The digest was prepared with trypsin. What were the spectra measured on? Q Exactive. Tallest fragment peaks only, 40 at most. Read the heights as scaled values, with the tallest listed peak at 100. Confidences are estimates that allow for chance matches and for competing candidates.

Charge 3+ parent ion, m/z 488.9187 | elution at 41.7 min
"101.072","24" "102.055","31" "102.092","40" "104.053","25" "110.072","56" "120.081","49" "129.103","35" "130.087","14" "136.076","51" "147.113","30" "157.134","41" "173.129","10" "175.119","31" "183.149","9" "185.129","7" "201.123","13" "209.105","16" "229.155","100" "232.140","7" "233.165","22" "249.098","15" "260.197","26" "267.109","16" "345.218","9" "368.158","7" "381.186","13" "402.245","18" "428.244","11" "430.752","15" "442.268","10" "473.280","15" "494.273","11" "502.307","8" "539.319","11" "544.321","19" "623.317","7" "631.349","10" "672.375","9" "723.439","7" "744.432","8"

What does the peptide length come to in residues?
14 residues.

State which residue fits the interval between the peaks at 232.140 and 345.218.
Observed 113.078, residue mass 113.084, matched to leucine or isoleucine (L/I).

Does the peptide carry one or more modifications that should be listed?
Modifications to report: none.

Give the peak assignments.
175.119 is y1, 232.140 is y2, 345.218 is y3, 402.245 is y4, 473.280 is y5, 544.321 is y6, 672.375 is y7, 368.158 is b4-H2O, 102.055 is a1, 101.072 is immonium Q, 104.053 is immonium M, 136.076 is immonium Y

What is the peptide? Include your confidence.
EGAQYLMQAAGLGR
Assignment confidence: 0.90

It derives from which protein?
Solute carrier family 12 member 2 (Slc12a2, P55012), residues 858 to 871.

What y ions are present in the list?
y1, y2, y3, y4, y5, y6 and y7.

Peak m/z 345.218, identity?
Peak at m/z 345.218, assigned y3: the last 3 residues (LGR), charge 1+.

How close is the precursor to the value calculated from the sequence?
Calculated m/z 488.9136 implies an error of +10.3 ppm.